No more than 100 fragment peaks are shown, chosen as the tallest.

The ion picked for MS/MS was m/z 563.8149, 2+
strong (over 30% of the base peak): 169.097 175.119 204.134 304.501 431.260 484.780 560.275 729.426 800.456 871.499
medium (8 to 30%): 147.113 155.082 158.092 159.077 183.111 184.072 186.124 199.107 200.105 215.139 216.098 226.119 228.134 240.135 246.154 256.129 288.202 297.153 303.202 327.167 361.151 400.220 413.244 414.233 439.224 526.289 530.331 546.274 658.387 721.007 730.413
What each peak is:
- 147.113: y1
- 204.134: y2
- 303.202: y3
- 431.260: y4
- 530.331: y5
- 658.387: y6
- 729.426: y7
- 800.456: y8
- 871.499: y9
- 484.780: y10++
- 159.077: b2
- 256.129: b3
- 327.167: b4
- 186.124: y2-H2O
- 414.233: y4-NH3
- 228.134: a3
- 155.082: internal-GP
- 169.097: internal-PA
- 200.105: internal-AQ
- 226.119: internal-GPA
- 240.135: internal-PAA
- 297.153: internal-GPAA
Rank 1: TGPAAAQVQVGK
Confidence: 99%
Chemical formula: C48H83N15O16
Share of listed intensity explained: 66%
Organism: Homo sapiens
Neutral mass: 1125.615 Da
Residues the ladder does not order: T1-G2

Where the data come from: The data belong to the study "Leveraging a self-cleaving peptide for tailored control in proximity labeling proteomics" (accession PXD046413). The analysed material came from Homo sapiens. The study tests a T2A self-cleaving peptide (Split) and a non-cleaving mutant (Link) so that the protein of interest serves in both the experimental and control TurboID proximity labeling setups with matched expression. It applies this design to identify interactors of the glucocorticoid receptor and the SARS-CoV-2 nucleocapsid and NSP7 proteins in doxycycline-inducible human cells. Sample details: material: cells; extract: streptavidin pull-down of biotinylated proteins. Digestion protease: trypsin. The experiment used Q Exactive HF as its mass spectrometer. The peak lists were processed by MaxQuant, which moves fragments of known charge to their 1+ m/z.